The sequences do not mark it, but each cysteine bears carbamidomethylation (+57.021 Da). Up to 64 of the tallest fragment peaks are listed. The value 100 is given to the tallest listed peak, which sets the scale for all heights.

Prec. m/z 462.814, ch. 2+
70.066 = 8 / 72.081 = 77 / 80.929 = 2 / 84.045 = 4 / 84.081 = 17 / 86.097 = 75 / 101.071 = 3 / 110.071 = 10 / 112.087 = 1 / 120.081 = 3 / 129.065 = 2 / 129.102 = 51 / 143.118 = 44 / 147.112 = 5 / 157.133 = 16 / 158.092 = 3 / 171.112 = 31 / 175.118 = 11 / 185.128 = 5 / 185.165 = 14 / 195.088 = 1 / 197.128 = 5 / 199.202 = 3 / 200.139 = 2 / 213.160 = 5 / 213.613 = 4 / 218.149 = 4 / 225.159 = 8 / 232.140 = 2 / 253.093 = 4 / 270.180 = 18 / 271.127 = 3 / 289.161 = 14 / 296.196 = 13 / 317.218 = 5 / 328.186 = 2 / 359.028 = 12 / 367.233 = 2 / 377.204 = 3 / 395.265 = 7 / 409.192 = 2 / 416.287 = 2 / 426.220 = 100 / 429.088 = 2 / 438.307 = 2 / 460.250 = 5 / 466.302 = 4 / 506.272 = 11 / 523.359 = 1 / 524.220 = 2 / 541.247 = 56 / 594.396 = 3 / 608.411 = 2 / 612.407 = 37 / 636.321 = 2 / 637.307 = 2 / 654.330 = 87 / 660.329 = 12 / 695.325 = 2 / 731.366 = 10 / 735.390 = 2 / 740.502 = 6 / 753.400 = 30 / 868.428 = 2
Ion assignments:
* 70.066 = imm(P)
* 72.081 = imm(V)
* 84.081 = imm(K-NH3)
* 86.097 = imm(L/I)
* 129.102 = y(1)-H2O
* 147.112 = y(1)
* 157.133 = a(2)
* 185.128 = b(2)
* 197.128 = b(4)-NH3++
* 200.139 = y(2)-H2O
* 218.149 = y(2)
* 296.196 = b(3)-NH3
* 317.218 = y(3)
* 395.265 = int. PVVV
* 416.287 = y(4)
* 438.307 = int. LKPV
* 466.302 = int. PVVVA
* 608.411 = b(6)
* 612.407 = y(6)
* 740.502 = y(7)
Putative peptide: ALKPVVVAK, probability 99%
Modifications: none; Chemical formula: C44H81N11O10; Matched intensity: 39%; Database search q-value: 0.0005; Protein: Putative elongation factor-1 beta,delta (A0A3Q0KBP0); Position in protein: 145-153; Protein's organism: Schistosoma mansoni; Observed mass: 923.613 Da
Probably co-isolated: GLVLDHGGR, 2+, precursor 462.25. Ions: b(2) 171.112, y(1) 175.118, y(2) 232.140, b(3) 270.180, y(3) 289.161, y(4) 426.220, y(5) 541.247, y(6) 654.330, y(7) 753.400

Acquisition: Sampled organism(s): Schistosoma mansoni. Experimental condition: material: esophageal fragment of adult worm; time: adult, 45 days after mouse infection. The proteins were cleaved with trypsin. Recorded on Q Exactive HF.